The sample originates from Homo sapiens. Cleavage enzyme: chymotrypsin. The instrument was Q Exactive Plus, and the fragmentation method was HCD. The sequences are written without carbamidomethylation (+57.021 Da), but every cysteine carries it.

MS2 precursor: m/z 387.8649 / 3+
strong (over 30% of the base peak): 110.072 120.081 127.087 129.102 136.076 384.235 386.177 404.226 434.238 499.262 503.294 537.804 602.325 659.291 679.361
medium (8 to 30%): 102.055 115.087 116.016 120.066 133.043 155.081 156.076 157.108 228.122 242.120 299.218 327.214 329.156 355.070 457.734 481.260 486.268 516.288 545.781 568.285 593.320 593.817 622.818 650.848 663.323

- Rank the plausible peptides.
  RGIGDCVRQT
Estimated probability: 99%

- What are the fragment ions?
  y1	120.066
y3	404.226
y4	503.294
y5	663.323
b3	327.214
b4	384.235
b5	499.262
b6	659.291
b8++	457.734
y1-H2O	102.055
y4-NH3	486.268
a3	299.218
C(cam) immonium	133.043

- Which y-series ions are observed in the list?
  y1, y3, y4 and y5.